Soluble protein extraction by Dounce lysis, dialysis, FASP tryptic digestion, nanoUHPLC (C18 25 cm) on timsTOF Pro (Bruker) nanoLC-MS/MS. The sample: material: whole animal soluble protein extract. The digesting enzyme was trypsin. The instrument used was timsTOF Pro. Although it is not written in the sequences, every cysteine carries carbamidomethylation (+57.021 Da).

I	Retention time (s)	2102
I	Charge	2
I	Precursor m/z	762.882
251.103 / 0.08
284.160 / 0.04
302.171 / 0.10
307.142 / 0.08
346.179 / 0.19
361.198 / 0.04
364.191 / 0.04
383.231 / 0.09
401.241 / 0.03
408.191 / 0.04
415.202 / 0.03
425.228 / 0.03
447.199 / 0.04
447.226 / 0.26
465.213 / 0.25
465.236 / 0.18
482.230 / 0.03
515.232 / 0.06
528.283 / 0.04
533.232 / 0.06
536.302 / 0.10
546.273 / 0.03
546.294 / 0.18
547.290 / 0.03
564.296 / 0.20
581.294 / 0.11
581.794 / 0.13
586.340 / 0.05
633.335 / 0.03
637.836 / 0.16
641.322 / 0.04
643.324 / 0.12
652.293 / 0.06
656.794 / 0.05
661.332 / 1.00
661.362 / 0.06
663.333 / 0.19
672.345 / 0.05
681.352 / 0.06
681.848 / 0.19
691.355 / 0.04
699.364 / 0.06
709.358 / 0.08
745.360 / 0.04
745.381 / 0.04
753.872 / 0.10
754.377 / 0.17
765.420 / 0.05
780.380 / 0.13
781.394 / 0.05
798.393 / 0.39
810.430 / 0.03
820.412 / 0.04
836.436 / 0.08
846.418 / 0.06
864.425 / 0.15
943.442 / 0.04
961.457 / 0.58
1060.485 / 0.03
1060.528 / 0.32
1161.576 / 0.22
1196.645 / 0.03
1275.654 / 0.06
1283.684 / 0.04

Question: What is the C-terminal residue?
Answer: That is lysine (K).

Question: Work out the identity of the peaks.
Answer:
ion	m/z
y2 +CK	307.142
y3 +T	408.191
y4 +G	465.213
y6 +PV	661.332
y7 +H	798.393
y8 +Y	961.457
y11++ +VTI	637.836
y12++ +S	681.352
b2 +YS	251.103
b5 +VTI	564.296
b7 +YH	864.425
y4-H2O	447.199
y5-H2O	546.273
y6-H2O	643.324
y7-H2O	780.380
y8-H2O	943.442
y12-H2O++	672.345
b5-H2O	546.294
b6-H2O	709.358
b7-H2O	846.418
a7	836.436
precursor-H2O++	753.872
precursor-NH3++	754.377
int. SVTI	401.241
int. PVGTC	515.232

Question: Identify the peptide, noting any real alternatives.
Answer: YSVTIYHPVGTCK
ID confidence: 99%
Close rivals: none close